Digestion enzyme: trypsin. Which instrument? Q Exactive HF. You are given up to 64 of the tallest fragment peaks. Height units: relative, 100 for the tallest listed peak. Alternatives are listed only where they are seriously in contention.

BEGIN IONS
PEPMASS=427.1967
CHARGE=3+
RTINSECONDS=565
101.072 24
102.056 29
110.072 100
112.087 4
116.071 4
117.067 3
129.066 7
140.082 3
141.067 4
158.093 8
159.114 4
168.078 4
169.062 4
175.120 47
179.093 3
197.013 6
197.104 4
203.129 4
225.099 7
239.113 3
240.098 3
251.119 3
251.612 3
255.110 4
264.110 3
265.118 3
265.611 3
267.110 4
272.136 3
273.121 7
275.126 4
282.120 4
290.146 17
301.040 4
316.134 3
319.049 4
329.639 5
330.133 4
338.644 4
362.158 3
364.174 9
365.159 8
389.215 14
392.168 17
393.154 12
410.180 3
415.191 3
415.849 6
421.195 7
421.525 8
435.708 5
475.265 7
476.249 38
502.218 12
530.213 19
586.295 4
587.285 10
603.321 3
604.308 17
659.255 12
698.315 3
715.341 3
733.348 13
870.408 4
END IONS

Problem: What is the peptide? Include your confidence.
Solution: QGSHHEQSVDR
Probability correct: 99%
Alternative assignments: none found

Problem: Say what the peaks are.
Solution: 101.072 (a1) | 102.056 (immonium E) | 110.072 (immonium H) | 112.087 (immonium R-NH3) | 158.093 (a2) | 168.078 (b2-H2O) | 169.062 (b2-NH3) | 175.120 (y1) | 197.104 (int SH-CO) | 225.099 (int SH) | 239.113 (int HE-CO) | 255.110 (b3-H2O) | 264.110 (int GSH-H2O) | 265.118 (b5-H2O++) | 265.611 (b5-NH3++) | 267.110 (int HE) | 272.136 (y2-H2O) | 273.121 (b3) | 275.126 (int HH) | 282.120 (int GSH) | 290.146 (y2) | 329.639 (b6-H2O++) | 330.133 (b6-NH3++) | 338.644 (b6++) | 362.158 (int SHH) | 389.215 (y3) | 392.168 (b4-H2O) | 393.154 (b4-NH3) | 410.180 (b4) | 421.195 (precursor-H2O+++) | 421.525 (precursor-NH3+++) | 435.708 (y7++) | 476.249 (y4) | 530.213 (b5-NH3) | 586.295 (y5-H2O) | 587.285 (y5-NH3) | 604.308 (y5) | 659.255 (b6-NH3) | 715.341 (y6-H2O) | 733.348 (y6) | 870.408 (y7)